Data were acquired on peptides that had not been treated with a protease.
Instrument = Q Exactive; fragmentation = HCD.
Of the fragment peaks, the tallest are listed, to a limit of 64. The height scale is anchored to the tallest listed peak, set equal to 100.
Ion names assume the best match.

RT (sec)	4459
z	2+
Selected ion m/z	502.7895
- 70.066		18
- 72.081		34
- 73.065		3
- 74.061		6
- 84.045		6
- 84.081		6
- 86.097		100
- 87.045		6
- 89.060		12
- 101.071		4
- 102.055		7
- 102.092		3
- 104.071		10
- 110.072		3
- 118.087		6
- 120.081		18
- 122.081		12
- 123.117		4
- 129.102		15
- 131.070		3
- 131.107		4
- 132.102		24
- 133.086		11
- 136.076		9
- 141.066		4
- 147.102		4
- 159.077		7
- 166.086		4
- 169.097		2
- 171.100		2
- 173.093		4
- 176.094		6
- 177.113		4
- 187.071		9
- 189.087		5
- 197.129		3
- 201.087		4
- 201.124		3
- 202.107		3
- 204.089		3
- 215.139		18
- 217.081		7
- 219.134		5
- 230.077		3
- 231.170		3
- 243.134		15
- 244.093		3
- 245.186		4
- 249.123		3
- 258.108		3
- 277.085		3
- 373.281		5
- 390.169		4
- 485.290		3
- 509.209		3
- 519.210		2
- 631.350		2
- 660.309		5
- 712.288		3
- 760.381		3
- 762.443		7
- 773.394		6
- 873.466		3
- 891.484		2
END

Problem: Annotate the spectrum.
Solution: {"132.102": "y1", "245.186": "y2", "373.281": "y3", "762.443": "y6", "891.484": "y7", "243.134": "b2", "390.169": "b3", "519.210": "b4", "215.139": "a2", "84.045": "imm(E-H2O)", "84.081": "imm(K-NH3)", "86.097": "imm(L/I)", "102.055": "imm(E)"}

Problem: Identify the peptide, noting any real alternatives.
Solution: LEM[Oxidation]EIKLL [firm, 98%]

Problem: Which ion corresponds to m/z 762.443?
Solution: That peak, m/z 762.443, is y6: the last 6 residues (MEIKLL), charge 1+.

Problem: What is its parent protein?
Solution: Guanine nucleotide-binding protein-like 3-like protein (GNL3L, Q9NVN8), residues 456 to 463.